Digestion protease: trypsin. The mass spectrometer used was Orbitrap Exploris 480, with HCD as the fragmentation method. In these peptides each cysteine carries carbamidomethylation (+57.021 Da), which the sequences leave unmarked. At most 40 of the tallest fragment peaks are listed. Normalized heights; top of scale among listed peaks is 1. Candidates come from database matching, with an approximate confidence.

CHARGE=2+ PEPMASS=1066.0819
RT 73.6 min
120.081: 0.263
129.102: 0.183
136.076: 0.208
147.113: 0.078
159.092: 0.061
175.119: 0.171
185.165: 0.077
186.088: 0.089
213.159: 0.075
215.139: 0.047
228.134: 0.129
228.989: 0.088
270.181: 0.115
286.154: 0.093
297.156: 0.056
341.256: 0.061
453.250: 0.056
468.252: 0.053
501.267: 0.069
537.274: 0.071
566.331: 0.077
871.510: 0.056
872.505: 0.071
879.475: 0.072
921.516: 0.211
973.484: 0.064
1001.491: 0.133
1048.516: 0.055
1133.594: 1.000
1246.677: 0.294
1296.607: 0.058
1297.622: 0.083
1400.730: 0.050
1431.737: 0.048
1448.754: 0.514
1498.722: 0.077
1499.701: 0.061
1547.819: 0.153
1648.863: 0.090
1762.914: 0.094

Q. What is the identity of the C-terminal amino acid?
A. Arginine [R].

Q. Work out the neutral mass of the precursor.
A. The m/z less the proton mass (1.00728), all multiplied by 2, is 2130.149 Da.

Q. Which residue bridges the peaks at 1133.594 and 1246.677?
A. Measured gap 113.083 versus residue mass 113.084: a match to leucine or isoleucine (L/I).

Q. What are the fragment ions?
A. 175.12 y(1) +R | 921.52 y(8) | 1133.59 y(10) +PD | 1246.68 y(11) +L | 1448.75 y(12) +W[Oxidation] | 1547.82 y(13) +V | 1648.86 y(14) +T | 1762.91 y(15) +N | 213.16 b(2) +VL | 270.18 b(3) +G | 1431.74 y(12)-NH3 | 566.33 b(6)-H2O | 185.17 a(2) | 228.13 internal VQ | 136.08 Imm-Y | 159.09 Imm-W

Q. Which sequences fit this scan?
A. VLGVNTVW[Oxidation]LPDGSVQYVIR (confidence 0.90)